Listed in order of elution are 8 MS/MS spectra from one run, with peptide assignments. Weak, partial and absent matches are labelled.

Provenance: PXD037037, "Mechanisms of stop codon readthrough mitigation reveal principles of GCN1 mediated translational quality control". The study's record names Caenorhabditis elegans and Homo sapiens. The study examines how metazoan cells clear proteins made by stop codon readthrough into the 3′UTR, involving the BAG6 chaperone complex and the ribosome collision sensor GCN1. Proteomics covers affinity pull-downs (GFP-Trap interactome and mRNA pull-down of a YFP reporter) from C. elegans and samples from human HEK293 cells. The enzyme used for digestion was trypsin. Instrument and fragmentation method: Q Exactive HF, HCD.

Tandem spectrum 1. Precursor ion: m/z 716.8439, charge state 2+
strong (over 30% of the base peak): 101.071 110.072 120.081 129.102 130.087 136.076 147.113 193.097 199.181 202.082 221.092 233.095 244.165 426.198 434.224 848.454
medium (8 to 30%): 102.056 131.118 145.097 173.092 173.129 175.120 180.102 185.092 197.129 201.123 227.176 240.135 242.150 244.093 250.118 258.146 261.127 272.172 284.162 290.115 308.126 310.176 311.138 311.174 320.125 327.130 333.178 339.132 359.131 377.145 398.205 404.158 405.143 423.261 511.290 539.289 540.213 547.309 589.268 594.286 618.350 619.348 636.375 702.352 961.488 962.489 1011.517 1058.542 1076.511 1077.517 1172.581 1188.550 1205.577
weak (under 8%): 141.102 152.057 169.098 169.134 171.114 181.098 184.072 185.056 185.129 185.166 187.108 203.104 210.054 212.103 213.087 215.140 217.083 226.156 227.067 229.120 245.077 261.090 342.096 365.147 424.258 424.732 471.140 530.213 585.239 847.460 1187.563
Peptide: GYSNYPDNVIYK
Probability: 99%
Elemental formula: C66H93N15O21; Bond coverage: 8 of 11; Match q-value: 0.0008; Protein match: Pyruvate carboxylase 1 (pyc-1, O17732); Observed mass: 1431.673 Da; Specificity: one end was not made by the enzyme
Identified fragments:
* 136.08 = imm(Y)
* 193.10 = a2
* 848.45 = y7
* 147.11 = y1
* 426.20 = internal PDNV
* 129.10 = y1-H2O
* 221.09 = b2
* 130.09 = y1-NH3
* 310.18 = y2
* 619.35 = y5-NH3
* 327.13 = internal PDN
* 423.26 = y3
* 1011.52 = y8
* 290.12 = b3-H2O
* 405.14 = b4-NH3
* 404.16 = b4-H2O
* 702.35 = internal PDNVIY
* 308.13 = b3
* 636.38 = y5
* 585.24 = b5
* 424.73 = y7++
* 365.15 = internal YSN

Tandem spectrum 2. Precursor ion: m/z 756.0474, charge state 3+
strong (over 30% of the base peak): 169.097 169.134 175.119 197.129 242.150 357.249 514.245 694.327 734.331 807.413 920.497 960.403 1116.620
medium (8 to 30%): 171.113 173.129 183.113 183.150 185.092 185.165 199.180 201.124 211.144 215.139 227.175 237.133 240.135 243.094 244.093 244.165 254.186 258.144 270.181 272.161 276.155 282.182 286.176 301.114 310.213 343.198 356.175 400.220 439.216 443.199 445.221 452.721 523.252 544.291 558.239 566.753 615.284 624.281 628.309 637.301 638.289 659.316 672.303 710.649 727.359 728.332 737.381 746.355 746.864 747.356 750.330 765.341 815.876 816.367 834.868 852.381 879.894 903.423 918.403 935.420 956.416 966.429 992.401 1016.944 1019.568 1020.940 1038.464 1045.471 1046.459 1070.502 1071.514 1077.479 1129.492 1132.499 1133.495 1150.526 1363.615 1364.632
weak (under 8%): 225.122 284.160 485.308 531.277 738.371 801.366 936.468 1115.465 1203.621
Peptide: QPHVVDSN[Deamidated]GQSPVLIGNQGYR
Probability: 98%
Elemental formula: C97H152N30O33; Bond coverage: 9 of 20; Protein match: Ig-like domain-containing protein (igcm-3, A0A8S4QC16); Observed mass: 2265.120 Da
Identified fragments:
* 694.33 = y6
* 807.41 = y7
* 920.50 = y8
* 1116.62 = y10
* 175.12 = y1
* 272.16 = b5-H2O++
* 445.22 = b4-NH3
* 310.21 = internal PVL
* 1019.57 = y9
* 1150.53 = b11
* 544.29 = b5-NH3
* 637.30 = y5
* 566.75 = b11-H2O++
* 1133.50 = b11-NH3
* 624.28 = b12++
* 1132.50 = b11-H2O
* 615.28 = b12-H2O++
* 746.36 = b7-NH3
* 1046.46 = b10-NH3
* 1045.47 = b10-H2O
* 301.11 = internal N[Deamidated]GQ
* 935.42 = b9
* 659.32 = b6-NH3
* 918.40 = b9-NH3
* 284.16 = internal SPV
* 936.47 = b18++

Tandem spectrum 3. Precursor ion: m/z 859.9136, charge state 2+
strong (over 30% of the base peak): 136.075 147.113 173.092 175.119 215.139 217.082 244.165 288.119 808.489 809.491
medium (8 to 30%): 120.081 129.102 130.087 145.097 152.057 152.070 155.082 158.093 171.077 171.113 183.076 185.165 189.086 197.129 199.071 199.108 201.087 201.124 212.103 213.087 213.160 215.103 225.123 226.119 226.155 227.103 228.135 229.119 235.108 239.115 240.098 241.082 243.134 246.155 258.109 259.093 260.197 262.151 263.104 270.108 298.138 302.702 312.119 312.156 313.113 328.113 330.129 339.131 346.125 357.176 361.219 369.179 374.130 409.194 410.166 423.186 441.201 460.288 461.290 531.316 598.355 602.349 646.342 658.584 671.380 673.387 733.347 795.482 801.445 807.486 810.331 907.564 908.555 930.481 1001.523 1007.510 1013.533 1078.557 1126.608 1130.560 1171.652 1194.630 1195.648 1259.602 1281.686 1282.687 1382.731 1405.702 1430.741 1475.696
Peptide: EISEEEAEQAASSIPK picked at isotope +1
Probability: 99%
Elemental formula: C71H116N18O31; Bond coverage: 11 of 15; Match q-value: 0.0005; Protein match: Myeloid leukemia factor (CELE_Y17G7B.17, Q9XXH7); Observed mass: 1717.813 Da (M+1 peak)
Identified fragments:
* 244.17 = y2
* 215.14 = a2
* 147.11 = y1
* 129.10 = y1-H2O
* 346.13 = internal SEE
* 531.32 = y5
* 312.16 = b3-H2O
* 243.13 = b2
* 130.09 = y1-NH3
* 930.48 = y9
* 226.16 = y2-H2O
* 602.35 = y6
* 1001.52 = y10
* 1130.56 = y11
* 801.45 = y8
* 673.39 = y7
* 1475.70 = y14
* 225.12 = b2-H2O
* 328.11 = internal SEE-H2O
* 330.13 = internal EEA
* 312.12 = internal EEA-H2O
* 441.20 = b4-H2O
* 1259.60 = y12

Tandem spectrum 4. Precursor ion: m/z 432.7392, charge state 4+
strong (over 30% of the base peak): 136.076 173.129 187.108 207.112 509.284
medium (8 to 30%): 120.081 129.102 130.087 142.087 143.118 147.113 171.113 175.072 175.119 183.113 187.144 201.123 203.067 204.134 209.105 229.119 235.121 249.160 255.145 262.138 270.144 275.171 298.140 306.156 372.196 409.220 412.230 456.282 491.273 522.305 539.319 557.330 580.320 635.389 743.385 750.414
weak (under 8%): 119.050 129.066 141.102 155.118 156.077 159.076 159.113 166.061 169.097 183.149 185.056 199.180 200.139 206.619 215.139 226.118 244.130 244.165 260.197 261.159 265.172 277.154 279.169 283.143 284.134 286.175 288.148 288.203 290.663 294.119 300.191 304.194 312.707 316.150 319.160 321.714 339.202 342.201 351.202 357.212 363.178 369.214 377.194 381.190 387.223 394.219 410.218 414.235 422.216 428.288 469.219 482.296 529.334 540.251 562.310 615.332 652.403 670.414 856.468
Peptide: GLK[Carboxymethyl]VTLDSLYAPHAGK
Probability: 60%
Lower-ranked matches: none of these (40%)
Observed mass: 1726.928 Da
Identified fragments:
* 187.11 = y2-NH3
* 136.08 = imm(Y)
* 509.28 = y5
* 173.13 = internal VT-CO
* 743.39 = y7
* 580.32 = y6
* 143.12 = a2
* 235.12 = internal PH
* 275.17 = y3
* 201.12 = internal VT
* 412.23 = y4
* 147.11 = y1
* 255.15 = y5++
* 557.33 = b5
* 129.10 = y1-H2O
* 539.32 = b5-H2O
* 298.14 = internal LDS-H2O
* 229.12 = internal LD
* 456.28 = b4
* 204.13 = y2
* 306.16 = internal APH
* 249.16 = internal LY-CO
* 372.20 = y7++
* 209.11 = internal HA
* 175.07 = internal DS-CO
* 203.07 = internal DS
* 130.09 = y1-NH3
* 171.11 = b2
* 183.11 = internal VT-H2O
* 187.14 = internal TL-CO
* 357.21 = b3
* 339.20 = b3-H2O
* 277.15 = internal LY
* 316.15 = internal LDS
* 300.19 = internal LK[Carboxymethyl]
* 290.66 = y6++
* 206.62 = y4++
* 377.19 = internal APHA
* 215.14 = internal TL
* 369.21 = internal K[Carboxymethyl]VT-H2O
* 387.22 = internal K[Carboxymethyl]VT
* 363.18 = internal PHAG
* 469.22 = internal YAPH
* 286.18 = internal K[Carboxymethyl]V
* 129.07 = internal AG
* 169.10 = internal AP
* 529.33 = a5
* 185.06 = internal DS-H2O
* 394.22 = y4-H2O
* 279.17 = b5++
* 670.41 = b6
* 652.40 = b6-H2O
* 428.29 = a4
* 141.10 = internal AP-CO
* 856.47 = y8

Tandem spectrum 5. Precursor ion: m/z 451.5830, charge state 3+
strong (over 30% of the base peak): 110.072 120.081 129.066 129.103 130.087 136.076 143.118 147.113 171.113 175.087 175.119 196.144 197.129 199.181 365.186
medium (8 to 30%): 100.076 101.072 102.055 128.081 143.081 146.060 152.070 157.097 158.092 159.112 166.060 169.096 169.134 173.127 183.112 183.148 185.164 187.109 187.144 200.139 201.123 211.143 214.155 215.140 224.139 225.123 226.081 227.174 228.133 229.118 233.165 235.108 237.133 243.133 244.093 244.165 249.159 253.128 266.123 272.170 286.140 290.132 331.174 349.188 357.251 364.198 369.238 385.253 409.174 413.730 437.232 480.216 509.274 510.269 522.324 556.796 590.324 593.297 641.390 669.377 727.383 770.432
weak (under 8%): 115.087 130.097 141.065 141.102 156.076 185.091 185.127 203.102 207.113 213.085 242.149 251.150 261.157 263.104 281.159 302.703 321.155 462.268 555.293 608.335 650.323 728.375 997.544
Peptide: QIGLDVHQLW[Oxidation]K
Probability: 90%
Elemental formula: C62H97N17O17; Bond coverage: 7 of 10; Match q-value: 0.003; Protein match: adenosine deaminase (adah-1, H2KYI5); Observed mass: 1351.727 Da
Identified fragments:
* 110.07 = imm(H)
* 129.10 = y1-H2O
* 147.11 = y1
* 130.09 = y1-NH3
* 364.20 = y5++
* 214.16 = a2
* 509.27 = b5-H2O
* 286.14 = internal GLD
* 101.07 = a1
* 349.19 = y2
* 437.23 = b8-H2O++
* 224.14 = b2-H2O
* 413.73 = y6++
* 727.38 = y5
* 225.12 = b2-NH3
* 590.32 = y4
* 331.17 = y2-H2O
* 480.22 = internal DVHQ
* 281.16 = b3-H2O
* 462.27 = y3
* 242.15 = b2
* 608.34 = b6-H2O

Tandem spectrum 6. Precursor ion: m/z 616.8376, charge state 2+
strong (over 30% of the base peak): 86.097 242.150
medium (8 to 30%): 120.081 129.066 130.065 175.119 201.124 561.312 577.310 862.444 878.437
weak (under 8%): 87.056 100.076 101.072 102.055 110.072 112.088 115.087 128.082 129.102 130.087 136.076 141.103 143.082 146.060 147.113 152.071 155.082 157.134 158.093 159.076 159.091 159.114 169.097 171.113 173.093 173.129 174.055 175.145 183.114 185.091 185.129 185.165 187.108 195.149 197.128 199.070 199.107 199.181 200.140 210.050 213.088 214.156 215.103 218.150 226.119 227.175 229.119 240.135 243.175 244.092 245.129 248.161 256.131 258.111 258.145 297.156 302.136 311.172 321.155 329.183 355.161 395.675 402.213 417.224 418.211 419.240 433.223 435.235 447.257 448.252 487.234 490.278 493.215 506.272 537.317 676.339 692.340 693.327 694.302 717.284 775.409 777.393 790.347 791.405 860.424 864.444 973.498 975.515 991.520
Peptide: GAIISVDAAP[Oxidation]FR
Probability: 70%
Lower-ranked matches: none of these (30%)
Observed mass: 1231.661 Da
Identified fragments:
* 86.10 = imm(L/I)
* 242.15 = b3
* 878.44 = y8
* 175.12 = y1
* 577.31 = y5
* 201.12 = internal IS
* 120.08 = imm(F)
* 129.07 = b2
* 991.52 = y9
* 692.34 = y6
* 199.18 = internal II-CO
* 101.07 = a2
* 187.11 = internal SV
* 418.21 = y3-NH3
* 169.10 = internal SV-H2O
* 791.41 = y7
* 435.24 = y3
* 214.16 = a3
* 183.11 = internal IS-H2O
* 417.22 = y3-H2O
* 115.09 = internal AA-CO
* 506.27 = y4
* 159.11 = internal SV-CO
* 112.09 = imm(R-NH3)
* 215.10 = internal VD
* 302.14 = internal SVD
* 227.18 = internal II
* 173.13 = internal IS-CO
* 158.09 = y1-NH3
* 185.13 = internal AI
* 157.13 = internal AI-CO
* 258.11 = internal DAA
* 185.09 = internal AP[Oxidation]
* 860.42 = y8-H2O
* 143.08 = internal AA
* 256.13 = internal AAP[Oxidation]

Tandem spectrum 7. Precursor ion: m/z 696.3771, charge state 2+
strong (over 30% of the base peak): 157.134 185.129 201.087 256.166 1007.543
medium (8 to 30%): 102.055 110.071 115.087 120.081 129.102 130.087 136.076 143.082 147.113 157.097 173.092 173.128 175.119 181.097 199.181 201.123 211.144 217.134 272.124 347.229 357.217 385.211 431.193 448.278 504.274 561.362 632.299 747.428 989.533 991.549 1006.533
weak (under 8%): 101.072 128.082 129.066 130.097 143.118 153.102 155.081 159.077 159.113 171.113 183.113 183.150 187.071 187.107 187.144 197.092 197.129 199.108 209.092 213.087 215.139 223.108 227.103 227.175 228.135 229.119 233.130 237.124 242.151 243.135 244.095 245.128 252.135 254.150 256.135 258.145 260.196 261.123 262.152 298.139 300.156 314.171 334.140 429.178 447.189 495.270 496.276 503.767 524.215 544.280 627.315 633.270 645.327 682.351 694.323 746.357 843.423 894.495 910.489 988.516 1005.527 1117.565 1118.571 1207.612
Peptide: LAAEP[Oxidation]FGELTSLK
Probability: 70%
Lower-ranked matches: none of these (30%)
Observed mass: 1390.740 Da
Identified fragments:
* 185.13 = b2
* 256.17 = b3
* 157.13 = a2
* 201.09 = internal AE
* 1007.54 = y9
* 120.08 = imm(F)
* 129.10 = y1-H2O
* 272.12 = internal AAE
* 143.08 = internal AA
* 147.11 = y1
* 989.53 = y9-H2O
* 747.43 = y7
* 173.09 = internal AE-CO
* 102.06 = imm(E)
* 201.12 = internal SL
* 448.28 = y4
* 504.27 = y9++
* 130.09 = y1-NH3
* 115.09 = internal AA-CO
* 347.23 = y3
* 173.13 = internal SL-CO
* 561.36 = y5
* 385.21 = b4
* 233.13 = internal P[Oxidation]F-CO
* 215.14 = internal LT
* 260.20 = y2
* 187.07 = internal GE
* 261.12 = internal P[Oxidation]F
* 197.13 = internal LT-H2O
* 1207.61 = y11
* 300.16 = internal GEL
* 183.11 = internal SL-H2O
* 243.14 = internal EL
* 495.27 = y9-H2O++
* 1118.57 = y10-H2O
* 187.14 = internal LT-CO
* 447.19 = internal EP[Oxidation]FG
* 645.33 = b6
* 627.32 = b6-H2O
* 894.50 = y8
* 334.14 = internal FGE
* 159.08 = internal GE-CO

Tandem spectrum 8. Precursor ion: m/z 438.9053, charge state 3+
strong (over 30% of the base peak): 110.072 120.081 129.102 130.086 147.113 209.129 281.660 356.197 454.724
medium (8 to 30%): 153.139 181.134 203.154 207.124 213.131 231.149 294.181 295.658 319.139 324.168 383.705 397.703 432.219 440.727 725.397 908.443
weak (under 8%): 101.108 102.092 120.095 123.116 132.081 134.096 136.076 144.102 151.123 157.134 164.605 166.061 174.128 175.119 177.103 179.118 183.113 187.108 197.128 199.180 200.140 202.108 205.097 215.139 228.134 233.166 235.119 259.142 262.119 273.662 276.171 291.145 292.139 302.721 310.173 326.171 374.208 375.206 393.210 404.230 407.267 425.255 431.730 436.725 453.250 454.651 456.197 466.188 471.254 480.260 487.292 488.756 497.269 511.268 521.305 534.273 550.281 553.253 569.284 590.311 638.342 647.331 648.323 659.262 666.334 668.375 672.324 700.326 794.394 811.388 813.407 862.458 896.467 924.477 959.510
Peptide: KYINESVAFNK picked at isotope +2
Probability: 30%
Lower-ranked matches: none of these (70%)
Observed mass: 1313.694 Da (M+2 peak)
Identified fragments:
* 120.08 = imm(F)
* 454.72 = y8++
* 130.09 = y1-NH3
* 129.10 = y1-H2O
* 147.11 = y1
* 397.70 = y7++
* 908.44 = y8
* 432.22 = internal VAFN
* 511.27 = y9++
* 794.39 = y7
* 136.08 = imm(Y)
* 101.11 = a1
* 648.32 = b5